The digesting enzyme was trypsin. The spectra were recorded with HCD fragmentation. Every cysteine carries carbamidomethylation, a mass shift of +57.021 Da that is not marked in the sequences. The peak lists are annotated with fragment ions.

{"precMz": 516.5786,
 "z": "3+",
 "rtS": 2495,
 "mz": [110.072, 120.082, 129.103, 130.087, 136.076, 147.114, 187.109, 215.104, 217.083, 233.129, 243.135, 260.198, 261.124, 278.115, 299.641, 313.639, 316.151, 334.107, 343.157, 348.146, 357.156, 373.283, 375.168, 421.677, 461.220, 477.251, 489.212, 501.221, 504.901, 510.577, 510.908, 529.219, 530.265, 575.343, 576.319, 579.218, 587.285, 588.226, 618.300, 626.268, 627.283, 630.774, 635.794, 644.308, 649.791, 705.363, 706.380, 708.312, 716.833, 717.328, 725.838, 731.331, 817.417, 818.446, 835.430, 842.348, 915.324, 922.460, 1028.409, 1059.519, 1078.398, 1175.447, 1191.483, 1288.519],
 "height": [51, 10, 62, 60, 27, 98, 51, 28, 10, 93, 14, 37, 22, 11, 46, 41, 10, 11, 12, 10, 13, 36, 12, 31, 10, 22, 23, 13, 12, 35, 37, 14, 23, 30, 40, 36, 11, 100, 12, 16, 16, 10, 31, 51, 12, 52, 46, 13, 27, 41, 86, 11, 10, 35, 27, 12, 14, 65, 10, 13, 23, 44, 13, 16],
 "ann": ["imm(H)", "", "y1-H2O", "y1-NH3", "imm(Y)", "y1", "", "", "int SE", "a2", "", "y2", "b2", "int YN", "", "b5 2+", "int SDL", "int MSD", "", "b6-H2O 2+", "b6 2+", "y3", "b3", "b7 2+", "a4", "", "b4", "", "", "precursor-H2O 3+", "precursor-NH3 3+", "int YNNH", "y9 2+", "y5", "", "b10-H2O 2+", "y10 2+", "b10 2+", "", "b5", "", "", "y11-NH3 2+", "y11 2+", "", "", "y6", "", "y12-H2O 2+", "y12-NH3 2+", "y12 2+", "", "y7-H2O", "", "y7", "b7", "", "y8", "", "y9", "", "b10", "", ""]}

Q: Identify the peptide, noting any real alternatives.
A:
1. PYNNHSEMSDLLK	very high, 99%

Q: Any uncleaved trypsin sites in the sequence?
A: None were missed.